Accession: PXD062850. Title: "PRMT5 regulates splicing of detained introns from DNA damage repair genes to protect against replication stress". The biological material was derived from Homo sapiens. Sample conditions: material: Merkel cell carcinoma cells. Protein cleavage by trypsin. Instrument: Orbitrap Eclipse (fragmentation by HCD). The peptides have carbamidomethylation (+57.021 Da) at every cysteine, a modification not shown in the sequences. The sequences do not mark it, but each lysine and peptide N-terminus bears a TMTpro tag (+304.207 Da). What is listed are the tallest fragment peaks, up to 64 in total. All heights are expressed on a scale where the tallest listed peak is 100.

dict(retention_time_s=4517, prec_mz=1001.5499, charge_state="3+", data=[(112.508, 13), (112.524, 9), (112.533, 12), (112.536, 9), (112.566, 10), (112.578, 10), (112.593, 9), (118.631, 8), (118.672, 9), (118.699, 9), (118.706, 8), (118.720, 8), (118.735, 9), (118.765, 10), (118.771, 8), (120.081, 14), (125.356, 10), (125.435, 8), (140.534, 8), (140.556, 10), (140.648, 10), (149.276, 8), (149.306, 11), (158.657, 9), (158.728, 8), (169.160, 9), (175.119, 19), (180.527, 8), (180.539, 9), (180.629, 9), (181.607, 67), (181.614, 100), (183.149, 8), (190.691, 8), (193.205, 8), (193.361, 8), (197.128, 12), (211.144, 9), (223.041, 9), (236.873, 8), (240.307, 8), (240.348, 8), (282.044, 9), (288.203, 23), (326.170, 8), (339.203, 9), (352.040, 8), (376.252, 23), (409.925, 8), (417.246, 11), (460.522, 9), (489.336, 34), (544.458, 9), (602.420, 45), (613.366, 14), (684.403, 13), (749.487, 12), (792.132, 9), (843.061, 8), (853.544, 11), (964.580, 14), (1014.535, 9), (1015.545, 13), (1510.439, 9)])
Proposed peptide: AILFSQPLQITDTQQGCIAPVELR
Confidence: 90%
Formula: C127[13C]7H221N33[15N]2O40S | Calculated mass: 3001.6231 Da | Intensity explained: 29% | Cleavages seen: 11 of 23 | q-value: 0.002 | Protein match: NHL repeat-containing protein 2 (NHLRC2, Q8NBF2) | Organism: Homo sapiens | Observed mass: 3001.628 Da
Matched peaks: y1 (175.119), y2 (288.203), y3 (417.246), y5 (613.366), y6 (684.403), y9 (1014.535), b1 (376.252), b2 (489.336), b3 (602.420), b4 (749.487), b6 (964.580), internal PVE (326.170), internal QPL (339.203), immonium F (120.081)